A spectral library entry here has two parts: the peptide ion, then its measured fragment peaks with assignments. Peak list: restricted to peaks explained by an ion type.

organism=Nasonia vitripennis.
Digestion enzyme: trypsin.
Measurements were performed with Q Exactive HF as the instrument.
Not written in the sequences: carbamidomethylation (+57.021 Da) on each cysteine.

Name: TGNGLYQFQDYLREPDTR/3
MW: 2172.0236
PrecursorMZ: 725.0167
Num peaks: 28
158.090 2 y1-NH3
159.076 15 b2
171.112 3 int GL
172.071 7 int GN
175.119 13 y1
217.081 2 int DT
249.159 14 int LY-CO
259.137 2 y2-NH3
276.166 100 y2
277.152 13 int LY
285.154 4 int NGL
330.139 11 b4
425.218 3 b5-H2O
426.196 7 b5-NH3
443.219 4 b5
488.243 7 y4
525.271 8 y8 2+
588.278 2 b6-H2O
720.345 18 y11 2+
775.377 7 y12-H2O 2+
775.863 8 y12-NH3 2+
784.378 18 y12 2+
865.907 61 y13 2+
922.449 11 y14 2+
942.439 3 y15-NH3 2+
950.960 16 y15 2+
999.962 3 b17 2+
1275.580 4 y10-NH3
Confidence in the match: secure

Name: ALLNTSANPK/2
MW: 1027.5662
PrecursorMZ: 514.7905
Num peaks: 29
74.061 2 T immonium
84.081 20 K-NH3 immonium
86.097 100 L/I immonium
101.108 2 K immonium
129.102 65 y1-H2O
130.087 8 y1-NH3
147.112 17 y1
157.133 65 a2
159.076 3 int SA
185.128 54 b2
199.181 8 int LL-CO
200.139 2 int LN-CO
216.097 5 int NT
226.154 6 y2-H2O
227.175 8 int LL
228.134 8 int LN
244.165 34 y2
298.211 4 b3
341.181 5 y3-NH3
357.180 4 y7-H2O 2+
358.210 6 y3
413.721 6 y8-H2O 2+
414.217 6 y8-NH3 2+
429.245 4 y4
617.327 19 y6
714.344 10 y7-NH3
731.366 37 y7
827.423 7 y8-NH3
844.450 23 y8
Confidence in the match: secure

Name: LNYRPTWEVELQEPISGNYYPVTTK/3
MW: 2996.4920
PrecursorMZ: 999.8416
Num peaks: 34
211.144 9 int PI
228.133 4 b2
242.149 14 int LQ
258.108 13 int QE
298.176 8 int PIS
349.207 17 y3
371.190 9 int ELQ
530.767 4 b8 2+
545.327 69 y5
547.298 10 b4
580.292 13 b9 2+
644.818 28 b10 2+
670.346 31 y12 2+
701.358 9 b11 2+
708.398 15 y6
829.902 10 b13 2+
830.400 12 b13 2+ iso1
871.448 4 y7
967.471 10 y8-H2O
1042.514 32 y9
1060.516 29 b8
1129.552 49 y10
1159.578 34 b9
1242.614 11 y11
1288.631 59 b10
1322.664 5 y12-NH3
1339.686 100 y12
1401.707 27 b11
1468.736 19 y13
1529.771 19 b12
1579.774 5 y14-NH3
1596.811 6 y14
1630.807 13 a13
1658.814 51 b13
Confidence in the match: secure

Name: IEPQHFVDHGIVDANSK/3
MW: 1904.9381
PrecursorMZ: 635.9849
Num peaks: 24
147.113 36 y1
215.138 100 a2
234.144 11 y2
243.133 45 b2
348.190 8 y3
363.174 11 int PQH
419.223 28 y4
470.743 9 y9 2+
534.246 21 y5
555.276 43 y15 3+
633.315 41 y6
651.326 27 y12 2+
711.340 7 y13-NH3 2+
719.854 64 y13 2+
724.339 29 int PQHFVD
746.390 8 y7
803.419 43 y8
823.901 9 y15-NH3 2+
832.413 53 y15 2+
832.913 75 y15 2+ iso1
940.481 27 y9
1055.494 22 y10
1154.574 8 y11
1301.652 8 y12
Confidence in the match: secure

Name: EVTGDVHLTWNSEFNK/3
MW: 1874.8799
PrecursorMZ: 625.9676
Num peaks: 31
129.102 91 y1-H2O
130.087 19 y1-NH3
147.113 34 y1
159.092 30 W immonium
201.123 100 a2
211.107 16 b2-H2O
229.117 26 b2
244.129 10 y2-NH3
261.157 35 y2
274.101 18 int TGD
312.154 26 b3-H2O
350.217 5 int VHL
408.223 24 y3
409.179 12 int GDVH
537.263 13 y4
624.299 32 y5
629.805 5 y10-NH3 2+
638.308 21 y10 2+
687.840 18 y11 2+
720.331 10 b7-H2O
738.342 28 b7
765.354 20 y13-NH3 2+
773.866 20 y13 2+
815.880 10 y14-NH3 2+
824.394 41 y14 2+
924.415 30 y7
934.464 12 b9-H2O
1008.456 11 y8-NH3
1025.478 69 y8
1138.561 35 b10
1275.600 5 y10
Confidence in the match: secure

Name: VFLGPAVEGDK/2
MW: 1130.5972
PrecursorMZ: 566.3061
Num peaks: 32
86.097 23 L/I immonium
120.081 52 F immonium
129.102 5 y1-H2O
143.118 1 int LG-CO
147.113 3 y1
169.095 1 int PA
171.113 2 int LG
219.149 100 a2
226.117 2 int GPA
233.164 11 int FL-CO
247.143 73 b2
261.159 4 int FL
268.165 1 int LGP
318.180 4 int FLG
319.160 8 y3
325.185 1 int GPAV
358.184 16 y7 2+
360.227 2 b3
386.694 1 y8 2+
417.247 2 b4
430.190 4 y4-H2O
448.201 14 y4
454.225 3 int PAVEG
547.269 8 y5
569.254 3 int PAVEGD
618.305 4 y6
715.361 31 y7
754.372 1 y8-H2O
772.381 74 y8
867.458 1 y9-H2O
885.465 61 y9
1032.533 8 y10
Confidence in the match: secure